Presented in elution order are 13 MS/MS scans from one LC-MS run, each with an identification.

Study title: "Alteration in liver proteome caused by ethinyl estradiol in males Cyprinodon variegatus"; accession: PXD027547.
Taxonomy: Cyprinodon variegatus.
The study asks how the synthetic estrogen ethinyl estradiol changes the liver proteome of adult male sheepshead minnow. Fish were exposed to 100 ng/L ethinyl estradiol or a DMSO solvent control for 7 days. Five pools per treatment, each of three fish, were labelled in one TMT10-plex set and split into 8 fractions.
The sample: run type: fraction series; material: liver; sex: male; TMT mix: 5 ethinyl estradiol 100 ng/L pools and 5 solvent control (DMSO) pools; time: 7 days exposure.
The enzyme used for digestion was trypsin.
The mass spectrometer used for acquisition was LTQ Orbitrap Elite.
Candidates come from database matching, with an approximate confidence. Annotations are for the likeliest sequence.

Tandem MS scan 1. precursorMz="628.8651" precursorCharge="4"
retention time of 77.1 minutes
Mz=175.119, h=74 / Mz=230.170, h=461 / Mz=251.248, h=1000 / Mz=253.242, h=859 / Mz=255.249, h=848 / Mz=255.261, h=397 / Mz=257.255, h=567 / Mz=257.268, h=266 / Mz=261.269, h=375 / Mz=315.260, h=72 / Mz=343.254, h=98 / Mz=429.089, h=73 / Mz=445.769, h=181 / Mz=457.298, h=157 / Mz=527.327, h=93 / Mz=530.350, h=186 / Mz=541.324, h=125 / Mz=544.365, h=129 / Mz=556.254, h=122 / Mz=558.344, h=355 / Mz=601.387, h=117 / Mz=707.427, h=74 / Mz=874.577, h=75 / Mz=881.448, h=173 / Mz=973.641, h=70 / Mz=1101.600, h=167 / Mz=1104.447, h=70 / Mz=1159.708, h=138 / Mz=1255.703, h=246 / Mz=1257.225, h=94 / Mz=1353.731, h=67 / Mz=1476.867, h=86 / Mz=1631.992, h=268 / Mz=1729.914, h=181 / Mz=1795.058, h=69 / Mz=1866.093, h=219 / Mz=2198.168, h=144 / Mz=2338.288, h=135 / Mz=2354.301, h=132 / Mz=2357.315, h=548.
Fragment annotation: 175.12 y1; 230.17 cleaved tag; 874.58 b4; 881.45 y8; 973.64 b5; 1159.71 b7; 1353.73 y10; 1631.99 b9; 1795.06 b10; 1866.09 b11
Top candidate: [TMT6plex]-TSK[TMT6plex]VVADK[TMT6plex]DYAVTANSR
Estimated probability: 0.90
Modified residues: a TMT 6/10/11-plex tag on the N-terminus, a TMT 6/10/11-plex tag on K3 and a TMT 6/10/11-plex tag on K8
Monoisotopic mass: 2511.4265 Da
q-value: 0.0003

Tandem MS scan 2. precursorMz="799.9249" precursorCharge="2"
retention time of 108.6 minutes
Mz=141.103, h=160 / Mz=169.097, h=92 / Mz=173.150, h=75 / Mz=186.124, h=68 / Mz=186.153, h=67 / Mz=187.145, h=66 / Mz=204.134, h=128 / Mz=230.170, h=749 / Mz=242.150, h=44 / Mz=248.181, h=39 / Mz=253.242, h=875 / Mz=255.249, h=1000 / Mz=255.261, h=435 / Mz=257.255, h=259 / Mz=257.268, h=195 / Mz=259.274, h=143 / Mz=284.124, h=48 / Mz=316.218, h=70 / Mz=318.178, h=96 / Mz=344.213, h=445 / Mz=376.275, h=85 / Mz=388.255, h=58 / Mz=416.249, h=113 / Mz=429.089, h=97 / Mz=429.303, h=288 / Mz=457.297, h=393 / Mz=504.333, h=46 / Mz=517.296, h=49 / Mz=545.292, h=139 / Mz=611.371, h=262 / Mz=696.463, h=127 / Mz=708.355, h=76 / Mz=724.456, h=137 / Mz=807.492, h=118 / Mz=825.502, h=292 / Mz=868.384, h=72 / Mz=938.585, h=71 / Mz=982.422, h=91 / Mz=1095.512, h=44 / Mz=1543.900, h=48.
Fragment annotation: 230.17 cleaved tag; 376.28 y1; 388.26 a1; 416.25 b1; 504.33 y2; 517.30 a2; 545.29 b2; 708.36 b3; 868.38 b4; 982.42 b5; 1095.51 b6
Top candidate: [TMT6plex]-WEYC[Carbamidomethyl]NLQK[TMT6plex]
Estimated probability: 0.90
Modified residues: a TMT 6/10/11-plex tag on the N-terminus, carbamidomethylation on C4 and a TMT 6/10/11-plex tag on K8
Monoisotopic mass: 1597.8328 Da
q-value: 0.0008

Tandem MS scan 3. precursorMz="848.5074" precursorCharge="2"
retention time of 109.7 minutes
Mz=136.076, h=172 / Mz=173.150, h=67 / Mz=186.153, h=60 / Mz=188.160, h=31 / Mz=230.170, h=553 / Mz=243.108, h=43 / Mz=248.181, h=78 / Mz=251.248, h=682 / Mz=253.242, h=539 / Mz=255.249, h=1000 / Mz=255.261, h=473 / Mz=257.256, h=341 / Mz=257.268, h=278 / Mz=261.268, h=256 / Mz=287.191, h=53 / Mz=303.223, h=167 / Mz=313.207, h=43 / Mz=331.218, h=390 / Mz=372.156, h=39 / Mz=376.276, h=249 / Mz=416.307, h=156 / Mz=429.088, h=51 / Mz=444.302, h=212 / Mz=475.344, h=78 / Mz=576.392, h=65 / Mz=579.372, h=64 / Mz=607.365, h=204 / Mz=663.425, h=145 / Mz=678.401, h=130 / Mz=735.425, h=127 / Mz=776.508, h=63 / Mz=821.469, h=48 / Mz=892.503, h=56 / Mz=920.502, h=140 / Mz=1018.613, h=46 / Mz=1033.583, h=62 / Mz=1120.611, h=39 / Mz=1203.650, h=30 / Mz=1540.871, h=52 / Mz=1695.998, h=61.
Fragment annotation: 136.08 imm Y; 230.17 cleaved tag; 243.11 int AGN; 303.22 a1; 331.22 b1; 376.28 y1; 416.31 a2; 444.30 b2; 475.34 y2; 576.39 y3; 579.37 a3; 607.37 b3; 663.43 y4; 678.40 b4; 735.43 b5; 776.51 y5; 892.50 a7; 920.50 b7; 1018.61 y8; 1033.58 b8; 1120.61 b9; 1203.65 b10-H2O; 1696.00 precursor
Top candidate: [TMT6plex]-TIYAGNALSTVK[TMT6plex]
Estimated probability: 0.99
Modified residues: a TMT 6/10/11-plex tag on the N-terminus and a TMT 6/10/11-plex tag on K12
Monoisotopic mass: 1694.9973 Da
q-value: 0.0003

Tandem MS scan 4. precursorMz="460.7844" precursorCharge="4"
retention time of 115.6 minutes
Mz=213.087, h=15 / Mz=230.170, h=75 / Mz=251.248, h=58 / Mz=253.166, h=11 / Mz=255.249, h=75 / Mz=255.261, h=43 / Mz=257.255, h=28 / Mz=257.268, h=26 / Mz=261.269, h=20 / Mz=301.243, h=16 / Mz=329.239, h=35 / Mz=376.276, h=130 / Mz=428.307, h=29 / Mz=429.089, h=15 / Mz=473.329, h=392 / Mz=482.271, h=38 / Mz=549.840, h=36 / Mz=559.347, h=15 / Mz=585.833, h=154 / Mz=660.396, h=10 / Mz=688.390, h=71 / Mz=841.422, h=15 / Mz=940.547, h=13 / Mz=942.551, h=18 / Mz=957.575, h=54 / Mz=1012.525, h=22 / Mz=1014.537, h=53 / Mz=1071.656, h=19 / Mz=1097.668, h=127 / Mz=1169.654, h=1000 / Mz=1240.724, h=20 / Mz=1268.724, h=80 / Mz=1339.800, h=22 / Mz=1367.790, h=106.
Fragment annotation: 213.09 int PD; 230.17 cleaved tag; 301.24 a1; 329.24 b1; 376.28 y1; 428.31 b2; 473.33 y2; 482.27 int LRPD; 559.35 b3; 660.40 a4; 688.39 b4; 940.55 b6-NH3; 957.58 b6; 1169.65 b8; 1240.72 a9; 1268.72 b9; 1339.80 a10; 1367.79 b10
Top candidate: [TMT6plex]-VVMELRPDVVPK[TMT6plex]
Estimated probability: 0.99
Modified residues: a TMT 6/10/11-plex tag on the N-terminus and a TMT 6/10/11-plex tag on K12
Monoisotopic mass: 1839.1058 Da
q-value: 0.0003

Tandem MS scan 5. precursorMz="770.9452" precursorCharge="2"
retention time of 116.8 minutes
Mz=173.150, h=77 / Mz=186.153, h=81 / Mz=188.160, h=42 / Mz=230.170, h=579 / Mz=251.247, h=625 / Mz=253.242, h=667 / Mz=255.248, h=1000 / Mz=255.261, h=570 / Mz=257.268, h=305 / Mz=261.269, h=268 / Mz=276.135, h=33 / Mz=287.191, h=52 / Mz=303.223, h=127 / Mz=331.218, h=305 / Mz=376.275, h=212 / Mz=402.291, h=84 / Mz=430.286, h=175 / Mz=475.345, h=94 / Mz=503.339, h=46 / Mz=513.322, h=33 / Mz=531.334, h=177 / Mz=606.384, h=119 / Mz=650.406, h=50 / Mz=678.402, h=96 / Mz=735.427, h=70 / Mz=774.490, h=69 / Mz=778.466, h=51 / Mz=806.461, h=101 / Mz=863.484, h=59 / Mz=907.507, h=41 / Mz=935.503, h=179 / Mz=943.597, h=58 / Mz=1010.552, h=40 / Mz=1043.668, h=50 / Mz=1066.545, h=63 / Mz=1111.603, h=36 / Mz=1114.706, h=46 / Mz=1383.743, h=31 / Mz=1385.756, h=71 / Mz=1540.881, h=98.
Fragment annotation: 230.17 cleaved tag; 303.22 a1; 331.22 b1; 376.28 y1; 402.29 a2; 430.29 b2; 475.35 y2; 503.34 a3; 513.32 b3-H2O; 531.33 b3; 606.38 y3; 650.41 a4; 678.40 b4; 735.43 y4; 778.47 a5; 806.46 b5; 863.48 y5; 907.51 a6; 935.50 b6; 1010.55 y6; 1066.55 b7; 1111.60 y7; 1540.88 precursor
Top candidate: [TMT6plex]-TVTFQEMVK[TMT6plex]
Estimated probability: 0.99
Modified residues: a TMT 6/10/11-plex tag on the N-terminus and a TMT 6/10/11-plex tag on K9
Monoisotopic mass: 1539.8736 Da
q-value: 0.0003

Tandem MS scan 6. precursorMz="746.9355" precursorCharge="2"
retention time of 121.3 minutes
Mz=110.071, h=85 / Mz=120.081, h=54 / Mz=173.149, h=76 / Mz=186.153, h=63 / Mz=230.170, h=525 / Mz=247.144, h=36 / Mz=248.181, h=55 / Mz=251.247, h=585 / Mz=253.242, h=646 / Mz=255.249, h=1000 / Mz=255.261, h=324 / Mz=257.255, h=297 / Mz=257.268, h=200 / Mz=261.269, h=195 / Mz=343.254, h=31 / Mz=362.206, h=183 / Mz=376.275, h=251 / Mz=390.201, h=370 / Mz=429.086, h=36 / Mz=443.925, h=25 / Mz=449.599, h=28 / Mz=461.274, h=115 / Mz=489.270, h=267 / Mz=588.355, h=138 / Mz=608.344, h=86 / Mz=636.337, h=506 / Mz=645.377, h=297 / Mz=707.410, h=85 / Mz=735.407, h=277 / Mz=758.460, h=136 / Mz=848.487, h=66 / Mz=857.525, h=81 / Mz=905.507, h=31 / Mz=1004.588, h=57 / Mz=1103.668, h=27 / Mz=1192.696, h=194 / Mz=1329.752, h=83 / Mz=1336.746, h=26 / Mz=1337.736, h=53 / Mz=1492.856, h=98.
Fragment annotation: 120.08 imm F; 230.17 cleaved tag; 362.21 a1; 376.28 y1; 390.20 b1; 461.27 a2; 489.27 b2; 588.36 y3; 608.34 a3; 636.34 b3; 645.38 y4; 707.41 a4; 735.41 b4; 758.46 y5; 848.49 b5; 857.53 y6; 905.51 b6; 1004.59 y7; 1103.67 y8; 1492.86 precursor
Top candidate: [TMT6plex]-C[Carbamidomethyl]VFVIGPDK[TMT6plex]
Estimated probability: 0.99
Modified residues: a TMT 6/10/11-plex tag on the N-terminus, carbamidomethylation on C1 and a TMT 6/10/11-plex tag on K9
Monoisotopic mass: 1491.8525 Da
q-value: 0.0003

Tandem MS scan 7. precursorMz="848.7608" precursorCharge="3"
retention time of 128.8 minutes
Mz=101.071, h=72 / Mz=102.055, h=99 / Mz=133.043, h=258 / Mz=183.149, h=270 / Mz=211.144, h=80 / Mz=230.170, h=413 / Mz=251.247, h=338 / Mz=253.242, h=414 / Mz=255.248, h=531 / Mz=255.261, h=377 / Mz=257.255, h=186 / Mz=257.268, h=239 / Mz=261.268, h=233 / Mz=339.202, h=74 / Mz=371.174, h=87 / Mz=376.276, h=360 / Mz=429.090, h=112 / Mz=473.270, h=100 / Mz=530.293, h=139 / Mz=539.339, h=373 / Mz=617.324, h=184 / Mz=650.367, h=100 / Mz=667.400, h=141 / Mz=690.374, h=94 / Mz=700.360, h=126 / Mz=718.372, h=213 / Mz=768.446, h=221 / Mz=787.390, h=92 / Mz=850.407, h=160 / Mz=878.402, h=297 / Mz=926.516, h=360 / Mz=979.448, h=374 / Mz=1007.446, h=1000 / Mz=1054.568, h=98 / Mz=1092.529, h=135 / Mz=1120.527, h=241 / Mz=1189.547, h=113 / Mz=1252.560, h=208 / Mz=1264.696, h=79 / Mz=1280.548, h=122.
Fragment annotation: 101.07 imm Q; 102.06 imm E; 133.04 imm C(cam); 183.15 int PL-CO; 211.14 int PL; 230.17 cleaved tag; 339.20 int PLQ; 371.17 int LC[Carbamidomethyl]P; 376.28 y1; 473.27 b2; 530.29 b3; 539.34 y2; 617.32 b4; 650.37 y3-NH3; 667.40 y3; 690.37 a5; 700.36 b5-H2O; 718.37 b5; 768.45 y4; 850.41 a6; 878.40 b6; 926.52 y6; 979.45 a7; 1007.45 b7; 1054.57 y7; 1092.53 a8; 1120.53 b8; 1252.56 a9; 1280.55 b9
Top candidate: [TMT6plex]-GWGSTC[Carbamidomethyl]ELC[Carbamidomethyl]PLQGTTQYK[TMT6plex]
Estimated probability: 0.99
Modified residues: a TMT 6/10/11-plex tag on the N-terminus, carbamidomethylation on C6, carbamidomethylation on C9 and a TMT 6/10/11-plex tag on K18
Monoisotopic mass: 2543.2554 Da
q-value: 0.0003

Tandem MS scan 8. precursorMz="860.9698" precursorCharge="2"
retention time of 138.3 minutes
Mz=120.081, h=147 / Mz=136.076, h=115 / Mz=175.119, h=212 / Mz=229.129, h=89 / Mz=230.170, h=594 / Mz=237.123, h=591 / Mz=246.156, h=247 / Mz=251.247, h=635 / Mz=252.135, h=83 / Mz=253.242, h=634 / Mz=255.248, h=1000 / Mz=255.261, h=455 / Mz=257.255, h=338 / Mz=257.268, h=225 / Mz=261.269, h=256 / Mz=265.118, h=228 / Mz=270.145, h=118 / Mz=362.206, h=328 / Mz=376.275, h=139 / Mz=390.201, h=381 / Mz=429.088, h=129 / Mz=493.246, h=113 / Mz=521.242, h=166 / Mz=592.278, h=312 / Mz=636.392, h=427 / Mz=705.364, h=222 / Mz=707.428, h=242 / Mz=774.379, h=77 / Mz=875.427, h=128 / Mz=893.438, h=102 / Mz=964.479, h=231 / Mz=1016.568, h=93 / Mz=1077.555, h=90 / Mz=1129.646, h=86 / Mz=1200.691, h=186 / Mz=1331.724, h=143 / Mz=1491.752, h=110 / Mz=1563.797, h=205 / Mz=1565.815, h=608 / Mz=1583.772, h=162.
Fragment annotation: 175.12 y1; 229.13 y2-NH3; 230.17 cleaved tag; 246.16 y2; 362.21 a1; 390.20 b1; 493.25 a2; 521.24 b2; 592.28 b3; 705.36 b4; 774.38 b5-H2O; 875.43 b6-H2O; 893.44 b6; 964.48 b7; 1016.57 y10; 1077.56 b8; 1129.65 y11; 1200.69 y12; 1331.72 y13
Top candidate: [TMT6plex]-C[Carbamidomethyl]MALSTAILVGEAR
Estimated probability: 0.99
Modified residues: a TMT 6/10/11-plex tag on the N-terminus and carbamidomethylation on C1
Monoisotopic mass: 1719.9215 Da
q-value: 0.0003

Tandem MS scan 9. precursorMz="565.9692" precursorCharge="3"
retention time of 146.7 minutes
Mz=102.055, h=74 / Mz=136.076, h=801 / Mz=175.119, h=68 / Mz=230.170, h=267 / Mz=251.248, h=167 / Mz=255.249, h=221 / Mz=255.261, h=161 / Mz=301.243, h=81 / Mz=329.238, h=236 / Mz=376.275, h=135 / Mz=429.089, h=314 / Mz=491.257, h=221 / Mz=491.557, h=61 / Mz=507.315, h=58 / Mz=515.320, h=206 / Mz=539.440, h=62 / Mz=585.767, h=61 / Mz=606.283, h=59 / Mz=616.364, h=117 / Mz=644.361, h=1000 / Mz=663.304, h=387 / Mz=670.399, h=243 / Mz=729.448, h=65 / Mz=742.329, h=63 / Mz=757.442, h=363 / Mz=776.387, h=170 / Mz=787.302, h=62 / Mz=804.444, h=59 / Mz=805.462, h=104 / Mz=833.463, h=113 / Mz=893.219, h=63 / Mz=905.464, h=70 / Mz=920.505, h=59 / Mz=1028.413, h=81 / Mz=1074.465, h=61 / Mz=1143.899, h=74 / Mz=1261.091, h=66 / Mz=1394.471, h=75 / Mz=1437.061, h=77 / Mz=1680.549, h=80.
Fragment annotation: 102.06 imm E; 136.08 imm Y; 175.12 y1; 230.17 cleaved tag; 301.24 a1; 329.24 b1; 491.26 y4; 515.32 b2; 606.28 y5; 616.36 a3; 644.36 b3; 663.30 y6; 729.45 a4; 757.44 b4; 776.39 y7; 920.51 b5
Top candidate: [TMT6plex]-VWELYIGDTQSR
Estimated probability: 0.99
Modified residues: a TMT 6/10/11-plex tag on the N-terminus
Monoisotopic mass: 1694.8831 Da
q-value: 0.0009

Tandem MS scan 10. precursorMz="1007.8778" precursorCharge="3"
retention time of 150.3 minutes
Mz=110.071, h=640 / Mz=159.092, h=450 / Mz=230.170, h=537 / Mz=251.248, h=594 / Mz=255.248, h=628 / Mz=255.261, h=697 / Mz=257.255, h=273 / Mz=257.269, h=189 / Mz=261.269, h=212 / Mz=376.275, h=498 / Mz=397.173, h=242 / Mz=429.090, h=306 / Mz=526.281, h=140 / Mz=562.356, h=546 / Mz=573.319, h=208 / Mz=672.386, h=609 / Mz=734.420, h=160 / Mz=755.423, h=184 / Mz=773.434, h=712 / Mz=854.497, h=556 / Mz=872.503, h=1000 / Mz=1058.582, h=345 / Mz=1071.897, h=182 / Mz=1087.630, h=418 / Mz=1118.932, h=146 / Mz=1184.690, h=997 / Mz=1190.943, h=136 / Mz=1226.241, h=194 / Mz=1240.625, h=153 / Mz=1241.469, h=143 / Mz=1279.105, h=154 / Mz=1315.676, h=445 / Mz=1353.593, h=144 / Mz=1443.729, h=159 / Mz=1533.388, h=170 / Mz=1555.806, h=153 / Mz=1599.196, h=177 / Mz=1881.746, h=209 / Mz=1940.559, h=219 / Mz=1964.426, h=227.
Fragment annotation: 110.07 imm H; 159.09 imm W; 230.17 cleaved tag; 376.28 y1; 397.17 int PPSD; 562.36 y2; 573.32 b4; 672.39 b5; 755.42 b6-H2O; 773.43 b6; 854.50 b7-H2O; 872.50 b7; 1058.58 b8; 1087.63 y7; 1184.69 y8; 1315.68 b11; 1443.73 b13
Top candidate: [TMT6plex]-AGQSVTVWAADAGVAHSPPSDLLWK[TMT6plex]
Estimated probability: 0.90
Modified residues: a TMT 6/10/11-plex tag on the N-terminus and a TMT 6/10/11-plex tag on K25
Monoisotopic mass: 3020.6126 Da
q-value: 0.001

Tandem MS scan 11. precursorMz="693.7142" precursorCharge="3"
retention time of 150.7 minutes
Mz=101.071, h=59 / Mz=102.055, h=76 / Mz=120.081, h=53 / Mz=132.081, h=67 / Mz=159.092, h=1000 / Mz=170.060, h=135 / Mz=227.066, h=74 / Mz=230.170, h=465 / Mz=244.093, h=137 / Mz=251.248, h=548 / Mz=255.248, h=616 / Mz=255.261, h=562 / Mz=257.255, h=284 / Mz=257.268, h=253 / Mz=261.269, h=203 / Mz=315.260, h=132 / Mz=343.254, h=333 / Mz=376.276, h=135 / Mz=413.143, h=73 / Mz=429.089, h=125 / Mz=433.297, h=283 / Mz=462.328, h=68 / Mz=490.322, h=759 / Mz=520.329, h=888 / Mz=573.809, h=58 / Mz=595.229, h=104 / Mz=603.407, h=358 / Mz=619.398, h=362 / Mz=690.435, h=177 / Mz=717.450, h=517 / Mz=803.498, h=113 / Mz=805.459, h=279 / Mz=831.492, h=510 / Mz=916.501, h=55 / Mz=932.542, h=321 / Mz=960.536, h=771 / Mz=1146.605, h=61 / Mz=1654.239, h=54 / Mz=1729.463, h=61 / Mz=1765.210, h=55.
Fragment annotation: 101.07 imm Q; 102.06 imm E; 120.08 imm F; 159.09 imm W; 230.17 cleaved tag; 244.09 int NE; 315.26 a1; 343.25 b1; 376.28 y1; 433.30 y2; 462.33 a2; 490.32 b2; 520.33 y3; 603.41 b3; 619.40 y4; 690.44 y5; 717.45 b4; 803.50 a5; 805.46 y6; 831.49 b5; 916.50 y7-NH3; 932.54 a6; 960.54 b6; 1146.61 b7
Top candidate: [TMT6plex]-LFINNEWQDAVSGK[TMT6plex]
Estimated probability: 0.99
Modified residues: a TMT 6/10/11-plex tag on the N-terminus and a TMT 6/10/11-plex tag on K14
Monoisotopic mass: 2078.1202 Da
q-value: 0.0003

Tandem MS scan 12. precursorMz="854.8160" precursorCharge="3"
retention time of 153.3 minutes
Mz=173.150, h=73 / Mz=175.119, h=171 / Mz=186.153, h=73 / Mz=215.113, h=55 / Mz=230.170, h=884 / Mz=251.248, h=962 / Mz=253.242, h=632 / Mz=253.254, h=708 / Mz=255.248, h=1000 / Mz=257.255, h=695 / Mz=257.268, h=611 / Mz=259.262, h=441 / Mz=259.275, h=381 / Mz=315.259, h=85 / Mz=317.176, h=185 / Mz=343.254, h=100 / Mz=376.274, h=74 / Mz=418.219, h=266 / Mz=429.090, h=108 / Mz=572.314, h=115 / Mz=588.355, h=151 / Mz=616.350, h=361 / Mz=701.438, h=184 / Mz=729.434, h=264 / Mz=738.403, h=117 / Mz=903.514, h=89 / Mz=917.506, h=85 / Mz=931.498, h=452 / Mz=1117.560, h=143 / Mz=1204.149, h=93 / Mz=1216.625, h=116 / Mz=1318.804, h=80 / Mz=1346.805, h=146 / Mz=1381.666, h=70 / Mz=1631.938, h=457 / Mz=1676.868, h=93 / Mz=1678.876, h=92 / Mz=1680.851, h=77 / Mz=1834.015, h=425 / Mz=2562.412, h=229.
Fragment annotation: 175.12 y1; 215.11 y2-NH3; 230.17 cleaved tag; 418.22 y3; 588.36 a3; 616.35 b3; 701.44 a4; 729.43 b4; 903.51 int PYK[TMT6plex]VAD; 917.51 y14^2; 931.50 y8; 1117.56 y10; 1216.63 y11; 1318.80 a7; 1346.81 b7; 1631.94 b10; 1834.02 y14
Top candidate: [Acetyl]-SEK[TMT6plex]LPYK[TMT6plex]VADISLAEWGR
Estimated probability: 0.90
Modified residues: acetylation on the N-terminus, a TMT 6/10/11-plex tag on K3 and a TMT 6/10/11-plex tag on K7
Monoisotopic mass: 2561.4259 Da
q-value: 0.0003

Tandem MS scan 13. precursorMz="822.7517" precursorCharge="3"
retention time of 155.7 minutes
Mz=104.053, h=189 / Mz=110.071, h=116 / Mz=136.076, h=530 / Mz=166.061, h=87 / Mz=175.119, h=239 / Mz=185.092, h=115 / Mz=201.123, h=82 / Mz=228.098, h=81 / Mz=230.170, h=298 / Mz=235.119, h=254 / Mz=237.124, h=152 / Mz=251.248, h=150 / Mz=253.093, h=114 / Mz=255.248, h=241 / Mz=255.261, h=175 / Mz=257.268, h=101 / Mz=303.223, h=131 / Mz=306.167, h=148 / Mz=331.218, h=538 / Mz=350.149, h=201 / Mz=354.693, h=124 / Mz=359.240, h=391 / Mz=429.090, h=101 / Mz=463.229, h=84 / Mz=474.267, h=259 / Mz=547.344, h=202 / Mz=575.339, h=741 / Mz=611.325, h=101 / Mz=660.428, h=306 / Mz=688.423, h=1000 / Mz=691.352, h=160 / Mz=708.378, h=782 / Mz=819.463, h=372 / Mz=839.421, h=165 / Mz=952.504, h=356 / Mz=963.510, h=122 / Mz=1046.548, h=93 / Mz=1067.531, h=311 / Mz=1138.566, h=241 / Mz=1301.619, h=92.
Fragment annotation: 104.05 imm M; 110.07 imm H; 136.08 imm Y; 175.12 y1; 230.17 cleaved tag; 235.12 int PH; 253.09 int HD; 303.22 a1; 306.17 y5^2; 331.22 b1; 354.69 y6^2; 359.24 y3; 463.23 int PHDL; 474.27 y4; 547.34 a3; 575.34 b3; 611.33 y5; 660.43 a4; 688.42 b4; 691.35 y6-NH3; 708.38 y6; 819.46 b5; 839.42 y7; 952.50 y8; 963.51 b7; 1046.55 b8-H2O; 1067.53 y9; 1138.57 y10; 1301.62 y11
Top candidate: [TMT6plex]-TPFLMSGTTYADLMPHDLAR
Estimated probability: 0.99
Modified residues: a TMT 6/10/11-plex tag on the N-terminus
Monoisotopic mass: 2465.2286 Da
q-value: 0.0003